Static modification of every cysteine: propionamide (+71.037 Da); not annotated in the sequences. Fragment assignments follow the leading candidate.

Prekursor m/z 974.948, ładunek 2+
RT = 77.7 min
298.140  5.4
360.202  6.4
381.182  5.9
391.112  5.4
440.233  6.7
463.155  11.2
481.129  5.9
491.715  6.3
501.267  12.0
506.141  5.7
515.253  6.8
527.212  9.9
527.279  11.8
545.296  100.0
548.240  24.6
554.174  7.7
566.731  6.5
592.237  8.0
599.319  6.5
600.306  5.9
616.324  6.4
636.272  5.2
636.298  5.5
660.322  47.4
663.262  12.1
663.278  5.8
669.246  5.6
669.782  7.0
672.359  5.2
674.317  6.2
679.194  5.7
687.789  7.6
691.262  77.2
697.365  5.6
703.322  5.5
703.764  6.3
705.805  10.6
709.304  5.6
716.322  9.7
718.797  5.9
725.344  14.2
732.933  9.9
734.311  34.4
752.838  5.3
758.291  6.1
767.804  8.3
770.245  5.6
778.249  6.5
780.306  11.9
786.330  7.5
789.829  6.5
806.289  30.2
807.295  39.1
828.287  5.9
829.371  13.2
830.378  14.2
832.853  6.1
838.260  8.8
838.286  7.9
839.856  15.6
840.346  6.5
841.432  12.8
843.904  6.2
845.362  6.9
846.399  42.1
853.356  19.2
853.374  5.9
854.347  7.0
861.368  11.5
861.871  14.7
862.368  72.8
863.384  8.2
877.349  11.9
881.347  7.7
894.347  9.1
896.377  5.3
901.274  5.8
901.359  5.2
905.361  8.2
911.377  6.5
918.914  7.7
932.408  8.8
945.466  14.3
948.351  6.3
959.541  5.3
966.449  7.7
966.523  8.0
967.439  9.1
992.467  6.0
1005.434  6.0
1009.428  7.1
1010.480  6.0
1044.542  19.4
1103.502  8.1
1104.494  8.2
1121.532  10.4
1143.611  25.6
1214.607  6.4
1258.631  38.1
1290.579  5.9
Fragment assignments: 298.140 is int(PEA), 527.279 is y5-H2O, 545.296 is y5, 660.322 is y6, 691.262 is b7, 806.289 is b8, 829.371 is y7-NH3, 830.378 is y7-NH3 M+1, 846.399 is y7, 853.356 is y16-NH3++, 861.871 is y16++, 905.361 is b9, 945.466 is y8, 966.449 is parent-NH3++, 1044.542 is y9, 1103.502 is b11, 1143.611 is y10, 1258.631 is y11
Interpretation: IIPGADADVVVWDPEATK plus an iron(III) ion in place of three protons (+52.911 Da), site not determined
Est. probability: 40%
Measured neutral mass: 1947.881 Da

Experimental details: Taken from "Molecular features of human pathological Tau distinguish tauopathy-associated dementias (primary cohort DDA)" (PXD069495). The sample material stems from Homo sapiens. Sample details: material: cerebral cortex; clinical group: Alzheimer disease; extract: sarkosyl-insoluble fraction. Cleaved with trypsin. Instrument | timsTOF Pro.